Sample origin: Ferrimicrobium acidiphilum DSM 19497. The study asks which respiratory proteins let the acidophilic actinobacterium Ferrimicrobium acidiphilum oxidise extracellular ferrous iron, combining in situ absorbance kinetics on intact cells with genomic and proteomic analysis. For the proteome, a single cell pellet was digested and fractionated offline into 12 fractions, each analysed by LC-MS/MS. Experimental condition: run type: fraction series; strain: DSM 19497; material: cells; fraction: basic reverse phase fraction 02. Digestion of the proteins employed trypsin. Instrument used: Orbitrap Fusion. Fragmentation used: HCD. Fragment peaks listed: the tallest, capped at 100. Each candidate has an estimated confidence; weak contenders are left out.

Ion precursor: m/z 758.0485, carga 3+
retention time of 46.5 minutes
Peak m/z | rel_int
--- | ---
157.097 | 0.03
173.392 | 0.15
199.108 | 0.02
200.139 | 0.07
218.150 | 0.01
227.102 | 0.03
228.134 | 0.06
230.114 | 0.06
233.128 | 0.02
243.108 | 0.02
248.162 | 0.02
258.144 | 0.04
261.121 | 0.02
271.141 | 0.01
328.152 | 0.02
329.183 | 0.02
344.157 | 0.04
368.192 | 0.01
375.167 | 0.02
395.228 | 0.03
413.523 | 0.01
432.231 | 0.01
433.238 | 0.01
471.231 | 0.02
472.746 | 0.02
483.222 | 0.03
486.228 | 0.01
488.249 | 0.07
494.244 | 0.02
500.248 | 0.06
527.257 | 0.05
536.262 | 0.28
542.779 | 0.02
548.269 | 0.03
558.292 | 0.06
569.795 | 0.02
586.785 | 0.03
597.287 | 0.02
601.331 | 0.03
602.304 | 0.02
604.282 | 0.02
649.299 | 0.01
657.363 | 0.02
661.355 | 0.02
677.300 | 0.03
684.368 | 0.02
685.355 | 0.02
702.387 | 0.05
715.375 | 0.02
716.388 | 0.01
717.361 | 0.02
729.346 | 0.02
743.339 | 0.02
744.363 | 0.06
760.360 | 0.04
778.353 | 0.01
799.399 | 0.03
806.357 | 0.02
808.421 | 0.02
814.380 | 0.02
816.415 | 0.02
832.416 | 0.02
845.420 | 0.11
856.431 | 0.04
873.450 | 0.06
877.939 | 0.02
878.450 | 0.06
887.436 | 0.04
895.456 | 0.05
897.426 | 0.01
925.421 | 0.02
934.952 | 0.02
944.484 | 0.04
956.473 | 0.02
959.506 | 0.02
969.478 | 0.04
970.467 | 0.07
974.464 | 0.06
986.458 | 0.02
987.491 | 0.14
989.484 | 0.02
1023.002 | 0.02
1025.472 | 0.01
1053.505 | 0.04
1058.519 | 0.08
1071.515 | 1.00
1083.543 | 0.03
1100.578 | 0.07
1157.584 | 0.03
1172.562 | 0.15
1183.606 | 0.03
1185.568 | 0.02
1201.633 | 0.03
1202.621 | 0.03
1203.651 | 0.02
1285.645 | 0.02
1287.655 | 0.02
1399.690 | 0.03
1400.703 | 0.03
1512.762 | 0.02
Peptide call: GVTQNPYLNLTPETWYFTK
Conf.: secure
Mods: none
Chemical formula: C107H154N24O31
Calculated monoisotopic mass: 2271.1212 Da
Precursor error: +1.1 ppm
Explained intensity: 74%
Bonds covered: 14 of 18
Peptide ends: one end was not made by the enzyme
Order not shown by the fragments: G1-V2, Q4-N5, P6-Y7, T18-K19
Annotation: 157.097 (b2+), 199.108 (internal TP), 200.139 (internal LN-CO), 227.102 (internal PE), 228.134 (internal LN), 230.114 (internal TQ), 233.128 (internal PY-CO), 243.108 (internal QN), 248.162 (y2+), 258.144 (b3+), 261.121 (internal PY), 271.141 (y4-NH3++), 328.152 (internal TPE), 329.183 (internal VTQ), 344.157 (internal TQN), 368.192 (b4-H2O+), 375.167 (internal NPY), 395.228 (y3+), 483.222 (b5-NH3+), 488.249 (internal NPYL), 500.248 (b5+), 527.257 (y8-H2O++), 536.262 (y8++), 558.292 (y4+), 586.785 (y9++), 601.331 (internal PYLNL), 702.387 (internal PYLNLT), 743.339 (b7-NH3+), 744.363 (y5+), 760.360 (b7+), 845.420 (y6+), 873.450 (b8+), 877.939 (y14-H2O++), 969.478 (b9-H2O+), 970.467 (b9-NH3+), 974.464 (y7+), 987.491 (b9+), 1053.505 (y8-H2O+), 1058.519 (y17++), 1071.515 (y8+), 1083.543 (b10-NH3+), 1100.578 (b10+), 1172.562 (y9+), 1183.606 (b11-H2O+), 1201.633 (b11+), 1285.645 (y10+), 1399.690 (y11+), 1400.703 (y11+ M+1), 1512.762 (y12+)